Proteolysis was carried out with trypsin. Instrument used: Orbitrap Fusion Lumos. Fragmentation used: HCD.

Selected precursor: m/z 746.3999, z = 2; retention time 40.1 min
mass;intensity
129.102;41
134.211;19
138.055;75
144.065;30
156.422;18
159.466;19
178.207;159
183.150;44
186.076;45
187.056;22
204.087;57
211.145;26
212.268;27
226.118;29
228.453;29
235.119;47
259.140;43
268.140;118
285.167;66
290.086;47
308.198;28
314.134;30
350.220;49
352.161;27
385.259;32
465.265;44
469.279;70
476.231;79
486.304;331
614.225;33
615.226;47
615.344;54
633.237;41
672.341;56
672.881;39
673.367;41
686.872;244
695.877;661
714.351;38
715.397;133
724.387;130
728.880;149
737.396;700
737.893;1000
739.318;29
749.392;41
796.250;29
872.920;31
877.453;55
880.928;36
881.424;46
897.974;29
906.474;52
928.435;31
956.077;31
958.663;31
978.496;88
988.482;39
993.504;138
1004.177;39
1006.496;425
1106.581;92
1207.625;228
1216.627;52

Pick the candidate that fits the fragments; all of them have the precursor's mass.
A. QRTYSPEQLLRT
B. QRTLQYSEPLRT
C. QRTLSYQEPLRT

Candidate C.

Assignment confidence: confident
Peak assignments:
PL-CO internal 183.15
PL internal 211.15
y2-NH3 259.14
b2-NH3 268.14
b2 285.17
y4-NH3 469.28
y4 486.30
y5 615.34
y11-H2O++ 673.37
b11++ 686.87
precursor-H2O++ 737.40
precursor-NH3++ 737.89
b6 749.39
b7 877.45
y7 906.47
a8 978.50
b8-H2O 988.48
y8 993.50
b8 1006.50
y9 1106.58
y10 1207.63
b10 1216.63